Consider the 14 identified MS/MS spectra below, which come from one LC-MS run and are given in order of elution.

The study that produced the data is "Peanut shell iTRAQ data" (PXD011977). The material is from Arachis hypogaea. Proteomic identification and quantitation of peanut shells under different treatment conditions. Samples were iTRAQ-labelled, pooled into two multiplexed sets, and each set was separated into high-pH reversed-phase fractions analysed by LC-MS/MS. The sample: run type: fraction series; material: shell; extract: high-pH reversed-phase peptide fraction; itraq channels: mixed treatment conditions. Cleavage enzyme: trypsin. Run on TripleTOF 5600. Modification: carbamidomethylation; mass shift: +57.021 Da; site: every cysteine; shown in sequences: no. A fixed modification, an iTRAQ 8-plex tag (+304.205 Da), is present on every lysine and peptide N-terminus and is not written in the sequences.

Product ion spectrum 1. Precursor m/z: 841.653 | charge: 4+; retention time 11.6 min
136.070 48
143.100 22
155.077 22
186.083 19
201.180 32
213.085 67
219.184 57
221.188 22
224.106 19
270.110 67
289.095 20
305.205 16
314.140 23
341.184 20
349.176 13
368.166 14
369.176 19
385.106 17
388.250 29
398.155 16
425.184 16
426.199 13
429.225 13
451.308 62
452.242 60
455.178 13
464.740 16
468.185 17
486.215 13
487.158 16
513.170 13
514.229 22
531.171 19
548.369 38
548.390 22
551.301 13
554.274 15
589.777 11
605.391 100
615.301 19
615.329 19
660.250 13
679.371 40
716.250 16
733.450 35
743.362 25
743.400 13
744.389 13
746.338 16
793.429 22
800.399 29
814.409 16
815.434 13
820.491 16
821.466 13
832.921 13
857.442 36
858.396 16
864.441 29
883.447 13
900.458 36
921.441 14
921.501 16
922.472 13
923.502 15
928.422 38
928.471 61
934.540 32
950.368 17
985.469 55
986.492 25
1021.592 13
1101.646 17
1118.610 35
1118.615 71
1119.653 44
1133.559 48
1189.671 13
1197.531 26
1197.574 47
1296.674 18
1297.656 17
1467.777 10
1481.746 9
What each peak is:
mz,ion
548.369,y2 +PK
605.391,y3 +G
733.450,y5 +GA
820.491,y6 +S
934.540,y8 +GG
1118.610,y10 +PS
1189.671,y11 +A
452.242,b1 +M(ox)
615.301,b2 +Y
743.362,b3 +Q
800.399,b4 +G
985.469,b7 +GAG
1197.531,b9 +PD
551.301,y10-NH3++
679.371,b3-CH4SO
270.110,int(GPD)
369.176,int(GPDV)
426.199,int(PDVGG)
Peptide call: M(ox)YQGGAGPDVGGAGAGDDDYAPSGGSGAGPK [90%]

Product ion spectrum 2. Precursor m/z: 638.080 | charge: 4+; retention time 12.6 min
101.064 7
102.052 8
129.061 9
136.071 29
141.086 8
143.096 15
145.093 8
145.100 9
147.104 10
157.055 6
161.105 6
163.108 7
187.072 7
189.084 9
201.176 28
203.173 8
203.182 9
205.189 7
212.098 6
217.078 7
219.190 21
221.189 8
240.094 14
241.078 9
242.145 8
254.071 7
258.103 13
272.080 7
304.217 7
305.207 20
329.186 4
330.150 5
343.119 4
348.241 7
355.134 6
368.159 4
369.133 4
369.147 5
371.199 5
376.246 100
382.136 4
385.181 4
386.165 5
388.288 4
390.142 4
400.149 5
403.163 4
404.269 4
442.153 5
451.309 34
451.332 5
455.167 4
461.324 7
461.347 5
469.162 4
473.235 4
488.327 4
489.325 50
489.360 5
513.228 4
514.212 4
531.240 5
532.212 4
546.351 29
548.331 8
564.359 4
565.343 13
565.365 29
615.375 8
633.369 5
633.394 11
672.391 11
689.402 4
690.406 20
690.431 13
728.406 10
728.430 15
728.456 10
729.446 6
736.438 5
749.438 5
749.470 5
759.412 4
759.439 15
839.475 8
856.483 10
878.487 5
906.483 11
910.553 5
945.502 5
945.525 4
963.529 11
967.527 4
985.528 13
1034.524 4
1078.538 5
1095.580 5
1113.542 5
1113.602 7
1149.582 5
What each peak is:
mz,ion
565.365,y2 +NK
728.430,y3 +Y
856.483,y4 +Q
985.528,y5 +E
1113.602,y6 +Q
376.246,b1 +A
489.325,b2 +I
546.351,b3 +G
633.394,b4 +S
690.406,b5 +G
906.483,b7 +SE
1034.524,b9 +GA
1149.582,b10 +D
548.331,y2-NH3
967.527,y5-H2O
1095.580,y6-H2O
1078.538,y18-H2O++
615.375,b4-H2O
672.391,b5-H2O
759.439,b6-H2O
945.502,b8-H2O
461.347,a2
878.487,a7
368.159,int(QEQ-H2O)
386.165,int(QEQ)
Peptide call: AIGSGSEGADSSLQEQYNK [99%]

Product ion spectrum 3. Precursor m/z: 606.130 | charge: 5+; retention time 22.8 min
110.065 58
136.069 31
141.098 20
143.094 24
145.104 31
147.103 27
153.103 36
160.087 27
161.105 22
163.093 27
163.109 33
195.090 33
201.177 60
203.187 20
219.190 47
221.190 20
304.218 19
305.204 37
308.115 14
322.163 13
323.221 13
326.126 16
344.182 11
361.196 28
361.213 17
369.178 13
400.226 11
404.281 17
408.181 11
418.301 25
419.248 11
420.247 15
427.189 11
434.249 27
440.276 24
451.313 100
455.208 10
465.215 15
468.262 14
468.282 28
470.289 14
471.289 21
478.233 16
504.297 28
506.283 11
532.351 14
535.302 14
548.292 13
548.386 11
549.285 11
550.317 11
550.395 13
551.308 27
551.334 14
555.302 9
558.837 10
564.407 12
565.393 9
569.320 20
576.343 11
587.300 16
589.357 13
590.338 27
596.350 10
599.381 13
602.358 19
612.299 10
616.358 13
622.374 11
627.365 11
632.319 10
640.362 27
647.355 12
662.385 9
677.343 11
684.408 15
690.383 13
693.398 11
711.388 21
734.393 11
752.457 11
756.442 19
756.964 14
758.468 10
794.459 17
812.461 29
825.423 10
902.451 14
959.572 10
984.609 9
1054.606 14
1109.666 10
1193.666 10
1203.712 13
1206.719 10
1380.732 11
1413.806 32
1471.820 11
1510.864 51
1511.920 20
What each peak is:
mz,ion
361.196,y2 +WR
587.300,y4 +PE
558.837,y6++ +PK
1413.806,y9 +PIS
1510.864,y10 +P
504.297,y10+++
468.282,b1 +Y
569.320,b2 +T
640.362,b3 +A
711.388,b4 +A
812.461,b5 +T
550.317,y6-NH3++
551.308,b2-H2O
693.398,b4-H2O
440.276,a1
Peptide call: YTAATLEHGMHPPISPKPEWR [99%]

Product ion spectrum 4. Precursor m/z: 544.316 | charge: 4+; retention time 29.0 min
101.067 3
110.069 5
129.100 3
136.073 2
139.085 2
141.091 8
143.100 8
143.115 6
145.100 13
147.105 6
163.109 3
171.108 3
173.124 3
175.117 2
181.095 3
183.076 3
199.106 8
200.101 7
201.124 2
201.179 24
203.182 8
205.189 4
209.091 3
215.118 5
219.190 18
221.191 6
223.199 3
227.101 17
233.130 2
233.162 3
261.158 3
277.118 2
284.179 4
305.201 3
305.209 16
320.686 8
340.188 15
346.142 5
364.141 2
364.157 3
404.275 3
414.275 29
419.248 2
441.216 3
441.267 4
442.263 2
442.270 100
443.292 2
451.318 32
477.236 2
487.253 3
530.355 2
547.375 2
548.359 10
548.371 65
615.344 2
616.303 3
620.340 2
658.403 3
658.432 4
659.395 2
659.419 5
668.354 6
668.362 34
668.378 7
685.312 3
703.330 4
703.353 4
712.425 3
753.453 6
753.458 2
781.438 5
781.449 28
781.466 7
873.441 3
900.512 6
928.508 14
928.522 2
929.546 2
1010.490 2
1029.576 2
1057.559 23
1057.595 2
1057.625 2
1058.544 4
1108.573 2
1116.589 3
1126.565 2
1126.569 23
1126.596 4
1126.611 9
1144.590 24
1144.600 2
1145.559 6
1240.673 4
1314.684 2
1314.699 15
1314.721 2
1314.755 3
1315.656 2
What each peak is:
mz,ion
451.318,y1 +K
548.371,y2 +P
442.270,b1 +H
668.362,b3 +PE
781.449,b4 +L
928.522,b5 +F
1057.559,b6 +E
1144.590,b7 +S
1314.699,b9 +LG
530.355,y2-H2O
659.395,y3-NH3
261.158,b2-H2O++
620.340,b8-H2O++
414.275,a1
753.453,a4
1116.589,a7
199.106,int(PE-CO)
200.101,int(AQ)
201.124,int(SL)
209.091,int(PE-H2O)
227.101,int(PE)
277.118,int(FE)
340.188,int(PEL)
477.236,int(LFES)
487.253,int(PELF)
703.330,int(PELFES)
Peptide call: HPELFESLGIAQPK [99%]

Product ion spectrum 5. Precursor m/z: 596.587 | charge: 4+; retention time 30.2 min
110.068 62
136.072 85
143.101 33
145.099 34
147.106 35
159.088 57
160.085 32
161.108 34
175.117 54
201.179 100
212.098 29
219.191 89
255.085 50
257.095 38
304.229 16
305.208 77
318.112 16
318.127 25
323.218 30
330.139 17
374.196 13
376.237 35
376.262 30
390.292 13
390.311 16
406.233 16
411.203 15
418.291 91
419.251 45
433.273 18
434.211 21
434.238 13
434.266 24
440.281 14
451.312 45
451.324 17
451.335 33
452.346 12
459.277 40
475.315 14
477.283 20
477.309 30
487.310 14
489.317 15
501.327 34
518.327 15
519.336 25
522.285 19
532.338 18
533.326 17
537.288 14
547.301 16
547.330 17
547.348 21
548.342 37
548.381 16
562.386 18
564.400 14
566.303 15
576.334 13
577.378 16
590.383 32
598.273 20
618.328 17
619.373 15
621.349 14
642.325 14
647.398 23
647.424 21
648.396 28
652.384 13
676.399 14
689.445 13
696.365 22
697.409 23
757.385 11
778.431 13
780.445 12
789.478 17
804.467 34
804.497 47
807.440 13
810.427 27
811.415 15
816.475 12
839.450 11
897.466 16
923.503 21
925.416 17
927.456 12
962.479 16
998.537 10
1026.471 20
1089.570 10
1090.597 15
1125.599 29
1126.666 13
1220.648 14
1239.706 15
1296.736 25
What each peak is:
mz,ion
451.312,y1 +K
548.381,y2 +P
1239.706,y8
1296.736,y9 +G
897.466,y13++
590.383,b3 +ATI
689.445,b4 +V
804.467,b5 +D
562.386,a3
Peptide call: ATIVDWPGLGYSDRPK [90%]

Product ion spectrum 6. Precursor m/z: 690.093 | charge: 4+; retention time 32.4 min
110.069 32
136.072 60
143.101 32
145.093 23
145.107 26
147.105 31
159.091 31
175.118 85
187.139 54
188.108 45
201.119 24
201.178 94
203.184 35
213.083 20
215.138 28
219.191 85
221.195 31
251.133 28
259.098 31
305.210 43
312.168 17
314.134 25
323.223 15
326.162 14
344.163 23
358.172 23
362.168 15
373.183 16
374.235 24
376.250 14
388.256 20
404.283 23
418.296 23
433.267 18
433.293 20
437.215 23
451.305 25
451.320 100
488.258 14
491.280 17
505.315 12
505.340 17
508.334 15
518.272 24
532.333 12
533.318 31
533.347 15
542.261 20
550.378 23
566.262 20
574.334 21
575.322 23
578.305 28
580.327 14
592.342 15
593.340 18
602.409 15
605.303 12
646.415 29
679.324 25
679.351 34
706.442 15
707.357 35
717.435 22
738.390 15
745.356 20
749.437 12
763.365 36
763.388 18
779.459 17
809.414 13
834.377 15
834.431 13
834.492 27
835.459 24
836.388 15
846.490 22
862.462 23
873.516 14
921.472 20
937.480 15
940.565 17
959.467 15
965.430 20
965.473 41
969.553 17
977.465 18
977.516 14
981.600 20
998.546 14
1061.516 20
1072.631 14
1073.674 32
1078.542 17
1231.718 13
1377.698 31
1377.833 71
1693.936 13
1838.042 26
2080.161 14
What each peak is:
mz,ion
175.118,y1 +R
518.272,y4 +SQQ
605.303,y5 +S
763.365,y7 +GT
977.465,y9 +DV
578.305,b3 +SGE
707.357,b4 +E
836.388,b5 +E
965.430,b6 +E
1078.542,b7 +L
745.356,y7-H2O
373.183,y7-H2O++
959.467,y9-H2O
679.351,a4
305.210,tag ion
Peptide call: SGEEEELYLPDTIDVGTSSQQR [90%]

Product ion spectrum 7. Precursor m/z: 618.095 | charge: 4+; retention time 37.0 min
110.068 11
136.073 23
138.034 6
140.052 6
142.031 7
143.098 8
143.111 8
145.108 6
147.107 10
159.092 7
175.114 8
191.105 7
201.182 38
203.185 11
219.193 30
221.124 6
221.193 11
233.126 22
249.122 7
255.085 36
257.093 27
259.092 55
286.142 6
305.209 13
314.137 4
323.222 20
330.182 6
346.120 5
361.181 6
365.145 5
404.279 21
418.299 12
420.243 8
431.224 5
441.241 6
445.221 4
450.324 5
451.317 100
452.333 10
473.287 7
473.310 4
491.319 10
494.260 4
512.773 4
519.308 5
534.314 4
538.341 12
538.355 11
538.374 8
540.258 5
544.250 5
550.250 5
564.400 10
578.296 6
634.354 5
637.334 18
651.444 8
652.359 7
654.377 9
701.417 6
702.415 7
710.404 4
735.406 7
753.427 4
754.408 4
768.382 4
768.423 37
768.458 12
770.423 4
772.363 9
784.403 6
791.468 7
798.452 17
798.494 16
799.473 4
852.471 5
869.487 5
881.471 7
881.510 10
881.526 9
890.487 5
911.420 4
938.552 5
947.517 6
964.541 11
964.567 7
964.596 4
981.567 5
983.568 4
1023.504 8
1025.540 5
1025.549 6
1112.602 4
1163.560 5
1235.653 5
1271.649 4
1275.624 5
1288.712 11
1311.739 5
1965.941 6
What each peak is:
mz,ion
451.317,y1 +K
538.355,y2 +S
701.417,y3 +Y
798.452,y4 +P
869.487,y5 +A
404.279,b1 +V
491.319,b2 +S
654.377,b3 +Y
768.423,b4 +N
881.510,b5 +I
852.471,y5-NH3
735.406,y11-H2O++
473.310,b2-H2O
964.541,b6-H2O
1112.602,b7-NH3
1311.739,b9-H2O
365.145,int(SYN)
136.073,immonium Y
Peptide call: VSYNITFVTAEAAPYSK [99%]

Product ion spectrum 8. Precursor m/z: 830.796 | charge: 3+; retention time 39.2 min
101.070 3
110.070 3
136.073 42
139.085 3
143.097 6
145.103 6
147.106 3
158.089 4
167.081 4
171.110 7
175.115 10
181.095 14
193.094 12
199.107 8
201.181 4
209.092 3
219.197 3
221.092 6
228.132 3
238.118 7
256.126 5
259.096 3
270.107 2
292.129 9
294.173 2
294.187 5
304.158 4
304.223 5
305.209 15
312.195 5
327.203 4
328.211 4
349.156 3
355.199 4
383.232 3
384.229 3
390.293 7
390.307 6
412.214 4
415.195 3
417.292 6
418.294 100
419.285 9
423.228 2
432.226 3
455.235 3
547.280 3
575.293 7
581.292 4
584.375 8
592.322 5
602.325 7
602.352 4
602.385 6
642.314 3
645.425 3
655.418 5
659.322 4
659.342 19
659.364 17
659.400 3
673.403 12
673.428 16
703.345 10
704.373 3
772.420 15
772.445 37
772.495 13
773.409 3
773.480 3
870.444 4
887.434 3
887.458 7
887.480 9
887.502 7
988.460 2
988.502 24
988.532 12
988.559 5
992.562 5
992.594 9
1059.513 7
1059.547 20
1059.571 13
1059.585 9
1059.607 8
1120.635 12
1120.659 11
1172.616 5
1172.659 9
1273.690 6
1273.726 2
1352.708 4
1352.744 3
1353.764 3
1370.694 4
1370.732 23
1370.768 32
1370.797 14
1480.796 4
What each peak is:
mz,ion
304.158,y2 +ER
432.226,y3 +Q
602.325,y5 +GL
659.342,y6 +G
772.420,y7 +L
887.458,y8 +D
988.502,y9 +T
1059.547,y10 +A
1172.616,y11 +L
1273.690,y12 +T
1370.732,y13 +P
418.294,b1 +I
602.385,b3 +PS
673.428,b4 +A
772.495,b5 +V
992.562,b7 +GY
1120.635,b8 +Q
415.195,y3-NH3
642.314,y6-NH3
870.444,y8-NH3
1352.708,y13-H2O
1480.796,y14-H2O
584.375,b3-H2O
655.418,b4-H2O
390.307,a1
645.425,a4
199.107,int(PT)
221.092,int(GY)
228.132,int(AVG)
292.129,int(YQ)
355.199,int(PSAV)
101.070,immonium Q
136.073,immonium Y
Peptide call: IPSAVGYQPTLATDLGGLQER [99%]

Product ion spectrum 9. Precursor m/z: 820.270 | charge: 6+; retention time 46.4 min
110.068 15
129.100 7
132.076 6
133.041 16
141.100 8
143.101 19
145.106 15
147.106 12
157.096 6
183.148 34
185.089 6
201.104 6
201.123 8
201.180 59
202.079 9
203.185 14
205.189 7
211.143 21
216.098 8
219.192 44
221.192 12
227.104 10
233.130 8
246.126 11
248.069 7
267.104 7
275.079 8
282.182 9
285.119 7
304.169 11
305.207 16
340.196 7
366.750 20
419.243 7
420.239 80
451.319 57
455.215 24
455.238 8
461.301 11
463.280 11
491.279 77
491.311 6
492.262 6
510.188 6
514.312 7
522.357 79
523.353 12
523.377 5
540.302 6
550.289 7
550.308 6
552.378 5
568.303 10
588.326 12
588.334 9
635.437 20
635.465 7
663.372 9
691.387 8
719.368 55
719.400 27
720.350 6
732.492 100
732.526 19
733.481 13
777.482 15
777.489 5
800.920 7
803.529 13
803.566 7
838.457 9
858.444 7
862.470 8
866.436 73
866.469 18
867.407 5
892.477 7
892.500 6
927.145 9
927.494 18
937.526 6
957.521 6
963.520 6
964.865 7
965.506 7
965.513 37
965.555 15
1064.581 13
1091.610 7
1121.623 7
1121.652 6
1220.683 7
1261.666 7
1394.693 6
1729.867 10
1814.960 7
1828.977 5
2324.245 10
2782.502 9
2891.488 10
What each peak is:
mz,ion
451.319,y1 +K
522.357,y2 +A
635.437,y3 +L
732.492,y4 +P
366.750,y4++
803.529,y5 +A
420.239,b1 +D
491.279,b2 +A
588.326,b3 +P
719.368,b4 +M
866.436,b5 +F
965.506,b6 +V
1064.581,b7 +V
1220.683,b9 +GV
800.920,b12++ +NEH
1729.867,b13 +E
927.145,b19+++
463.280,a2
157.096,int(VG)
183.148,int(PL-CO)
201.123,int(IS)
211.143,int(PL)
216.098,int(TN)
227.104,int(PE)
248.069,int(SC)
275.079,int(NC)
282.182,int(LAP)
455.215,int(PELD)
862.470,int(HEYK)
Peptide call: DAPMFVVGVNEHEYKPELDIISNASCTTNCLAPLAK [90%]

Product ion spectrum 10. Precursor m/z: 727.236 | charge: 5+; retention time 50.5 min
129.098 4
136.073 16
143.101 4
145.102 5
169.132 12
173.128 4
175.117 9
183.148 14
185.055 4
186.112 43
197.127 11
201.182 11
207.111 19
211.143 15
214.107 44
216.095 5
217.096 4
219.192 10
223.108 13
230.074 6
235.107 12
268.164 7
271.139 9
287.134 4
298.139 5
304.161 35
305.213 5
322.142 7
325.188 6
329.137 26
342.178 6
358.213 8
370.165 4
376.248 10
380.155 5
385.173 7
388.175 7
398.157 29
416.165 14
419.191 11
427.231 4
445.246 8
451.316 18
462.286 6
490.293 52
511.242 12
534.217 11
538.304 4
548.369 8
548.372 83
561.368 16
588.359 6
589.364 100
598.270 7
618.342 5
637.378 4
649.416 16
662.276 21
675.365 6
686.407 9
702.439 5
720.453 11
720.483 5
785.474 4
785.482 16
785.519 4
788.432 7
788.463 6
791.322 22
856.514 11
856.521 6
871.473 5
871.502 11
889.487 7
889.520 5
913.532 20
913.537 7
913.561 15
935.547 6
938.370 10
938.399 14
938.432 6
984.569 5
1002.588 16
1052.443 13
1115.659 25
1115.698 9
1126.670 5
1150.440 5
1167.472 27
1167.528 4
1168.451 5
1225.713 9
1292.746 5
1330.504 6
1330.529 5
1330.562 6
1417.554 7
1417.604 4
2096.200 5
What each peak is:
mz,ion
451.316,y1 +K
548.372,y2 +P
649.416,y3 +T
720.453,y4 +A
935.547,y6 +SQ
1292.746,y9 +PLF
376.248,b1 +A
490.293,b2 +N
589.364,b3 +V
686.407,b4 +P
785.482,b5 +V
856.521,b6 +A
913.537,b7 +G
1126.670,b9 +VN
1225.713,b10 +V
702.439,y4-H2O
913.532,b17-NH3++
2096.200,b20-H2O
561.368,a3
268.164,int(PVA)
271.139,int(GVN)
287.134,int(SQA)
325.188,int(PVAG)
342.178,int(AGVN)
358.213,int(PLF)
445.246,int(PLFS)
305.213,tag ion
Peptide call: ANVPVAGVNVPVVGGHAGITILPLFSQATPK [99%]

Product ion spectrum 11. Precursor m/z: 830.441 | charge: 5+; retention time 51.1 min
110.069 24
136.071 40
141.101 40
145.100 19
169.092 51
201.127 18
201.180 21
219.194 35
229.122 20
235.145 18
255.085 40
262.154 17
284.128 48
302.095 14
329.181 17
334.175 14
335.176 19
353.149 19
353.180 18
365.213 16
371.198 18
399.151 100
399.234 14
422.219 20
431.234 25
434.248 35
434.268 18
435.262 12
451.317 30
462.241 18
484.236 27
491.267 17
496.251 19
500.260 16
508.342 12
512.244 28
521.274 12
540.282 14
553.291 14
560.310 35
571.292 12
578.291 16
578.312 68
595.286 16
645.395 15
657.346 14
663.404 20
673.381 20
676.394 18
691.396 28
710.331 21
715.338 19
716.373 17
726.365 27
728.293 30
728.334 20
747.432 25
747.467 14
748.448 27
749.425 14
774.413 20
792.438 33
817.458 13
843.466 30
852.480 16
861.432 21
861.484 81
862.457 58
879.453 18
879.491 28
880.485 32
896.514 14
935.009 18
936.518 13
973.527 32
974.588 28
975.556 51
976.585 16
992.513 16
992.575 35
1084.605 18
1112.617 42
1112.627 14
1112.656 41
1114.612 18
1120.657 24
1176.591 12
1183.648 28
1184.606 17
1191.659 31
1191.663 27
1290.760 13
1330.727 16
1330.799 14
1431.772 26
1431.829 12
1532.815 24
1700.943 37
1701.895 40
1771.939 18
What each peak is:
mz,ion
262.154,y2 +SR
676.394,y6
747.432,y7 +A
862.457,y8 +D
975.556,y9 +L
1112.617,y10 +H
1183.648,y11 +A
1330.727,y12 +F
1431.772,y13 +T
716.373,y13++
1532.815,y14 +T
1771.939,y17 +APA
935.009,y18++ +P
992.513,y19++ +D
434.248,b1 +E
491.267,b2 +G
578.312,b3 +S
691.396,b4 +I
792.438,b5 +T
992.575,b7 +SI
1191.659,b9 +QA
365.213,y7-H2O++
657.346,y12-NH3++
673.381,b4-H2O
663.404,a4
284.128,int(PAD)
329.181,int(SIQ)
334.175,int(AVY)
399.151,int(PADD)
431.234,int(YVPA)
110.069,immonium H
Peptide call: EGSITSIQAVYVPADDLTDPAPATTFAHLDATTVLSR [99%]

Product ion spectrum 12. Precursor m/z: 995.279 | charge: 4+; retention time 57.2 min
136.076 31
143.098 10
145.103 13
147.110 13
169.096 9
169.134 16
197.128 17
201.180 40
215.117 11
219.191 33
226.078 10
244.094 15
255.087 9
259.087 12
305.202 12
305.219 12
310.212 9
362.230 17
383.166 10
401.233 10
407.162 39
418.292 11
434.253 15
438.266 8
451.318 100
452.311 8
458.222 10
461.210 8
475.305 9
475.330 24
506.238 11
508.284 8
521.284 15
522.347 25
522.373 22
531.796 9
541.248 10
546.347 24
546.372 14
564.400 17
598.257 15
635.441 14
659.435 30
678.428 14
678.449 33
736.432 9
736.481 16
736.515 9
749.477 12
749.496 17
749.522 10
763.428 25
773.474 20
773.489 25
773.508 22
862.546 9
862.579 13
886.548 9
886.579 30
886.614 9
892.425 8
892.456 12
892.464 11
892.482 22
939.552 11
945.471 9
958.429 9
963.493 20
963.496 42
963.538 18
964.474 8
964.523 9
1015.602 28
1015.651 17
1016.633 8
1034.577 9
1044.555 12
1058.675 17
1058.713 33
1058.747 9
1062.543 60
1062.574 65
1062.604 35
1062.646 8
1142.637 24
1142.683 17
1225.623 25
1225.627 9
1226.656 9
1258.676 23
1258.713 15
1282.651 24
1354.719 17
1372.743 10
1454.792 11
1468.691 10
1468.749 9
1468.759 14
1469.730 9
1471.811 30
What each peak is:
mz,ion
451.318,y1 +K
522.347,y2 +A
678.449,y4 +GV
749.477,y5 +A
862.579,y6 +I
1058.675,y8 +PV
434.253,b1 +E
521.284,b2 +S
763.428,b4 +IE
892.456,b5 +E
963.493,b6 +A
1062.574,b7 +V
1225.623,b8 +Y
1282.651,b9 +G
1468.691,b11 +AD
945.471,b6-H2O
1044.555,b7-H2O
244.094,int(GAD)
310.212,int(PVI)
136.076,immonium Y
Peptide call: ESIEEAVYGADMVFVTAGMGGGTGTGGAPVIAGVAK [90%]
Looks chimeric with: GIALNLENENVGIVVFGSDTAIK/3 at m/z 994.58, with y2 564.400, y3 635.441, b4 659.435, y4 736.481, b7 1015.602, y8 1142.637, b10 1372.743, b11 1471.811

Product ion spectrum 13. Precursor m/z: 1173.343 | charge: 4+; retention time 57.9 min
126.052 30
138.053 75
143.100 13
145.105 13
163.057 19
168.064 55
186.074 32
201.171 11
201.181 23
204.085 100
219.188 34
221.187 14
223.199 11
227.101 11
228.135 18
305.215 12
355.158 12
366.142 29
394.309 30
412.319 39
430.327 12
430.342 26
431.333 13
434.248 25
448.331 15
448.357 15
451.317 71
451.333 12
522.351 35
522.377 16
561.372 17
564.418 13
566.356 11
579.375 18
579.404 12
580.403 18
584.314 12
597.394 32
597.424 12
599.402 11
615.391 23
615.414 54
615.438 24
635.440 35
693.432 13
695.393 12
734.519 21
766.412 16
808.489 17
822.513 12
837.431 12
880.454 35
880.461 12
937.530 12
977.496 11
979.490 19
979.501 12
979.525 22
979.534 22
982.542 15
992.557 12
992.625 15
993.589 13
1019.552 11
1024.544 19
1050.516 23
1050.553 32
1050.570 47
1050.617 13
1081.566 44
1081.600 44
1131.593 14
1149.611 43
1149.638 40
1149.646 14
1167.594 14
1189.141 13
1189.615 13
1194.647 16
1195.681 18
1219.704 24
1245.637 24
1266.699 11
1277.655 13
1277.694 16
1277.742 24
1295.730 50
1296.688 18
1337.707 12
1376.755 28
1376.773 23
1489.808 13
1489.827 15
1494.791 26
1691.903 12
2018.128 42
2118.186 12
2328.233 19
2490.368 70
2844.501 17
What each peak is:
mz,ion
451.317,y1 +K
522.351,y2 +A
635.440,y3 +I
734.519,y4 +V
1219.704,y9
434.248,b1 +E
1167.594,b8
1494.791,b11 +VLD
992.557,b13++ +GK
1131.593,b15++ +YD
1245.637,b17++ +DL
2844.501,b20 +PEQ
979.525,y15-NH3++
Peptide call: ESINSFQGVLDGKYDDLPEQSFYMVGGIEEVIAK [90%]

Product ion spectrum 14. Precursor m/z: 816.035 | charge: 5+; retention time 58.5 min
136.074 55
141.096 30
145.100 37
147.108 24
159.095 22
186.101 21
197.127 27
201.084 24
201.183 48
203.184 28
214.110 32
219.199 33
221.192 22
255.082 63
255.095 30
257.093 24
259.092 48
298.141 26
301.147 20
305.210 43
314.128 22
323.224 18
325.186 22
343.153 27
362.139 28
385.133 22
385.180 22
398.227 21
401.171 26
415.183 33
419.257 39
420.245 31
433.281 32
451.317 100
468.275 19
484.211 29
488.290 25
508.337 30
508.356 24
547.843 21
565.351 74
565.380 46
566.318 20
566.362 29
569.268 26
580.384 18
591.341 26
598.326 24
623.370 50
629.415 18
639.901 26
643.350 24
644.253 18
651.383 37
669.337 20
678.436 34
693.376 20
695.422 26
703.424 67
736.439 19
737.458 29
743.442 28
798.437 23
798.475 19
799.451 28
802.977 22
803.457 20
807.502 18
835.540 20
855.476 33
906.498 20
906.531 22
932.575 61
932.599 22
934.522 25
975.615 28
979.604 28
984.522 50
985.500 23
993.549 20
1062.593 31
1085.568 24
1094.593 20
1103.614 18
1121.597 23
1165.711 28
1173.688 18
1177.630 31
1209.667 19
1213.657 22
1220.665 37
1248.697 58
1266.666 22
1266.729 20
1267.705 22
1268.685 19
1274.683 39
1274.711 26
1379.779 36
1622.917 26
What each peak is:
mz,ion
451.317,y1 +K
508.337,y2 +G
623.370,y3 +D
736.439,y4 +I
932.575,y6 +PV
651.383,b3 +QAF
798.437,b4 +F
855.476,b5 +G
984.522,b6 +E
1085.568,b7 +T
1173.688,y9-H2O
993.549,y17-NH3++
1266.666,b9-H2O
Peptide call: QAFFGETQAEGGFDANVVATANILESATPVIDGK [90%]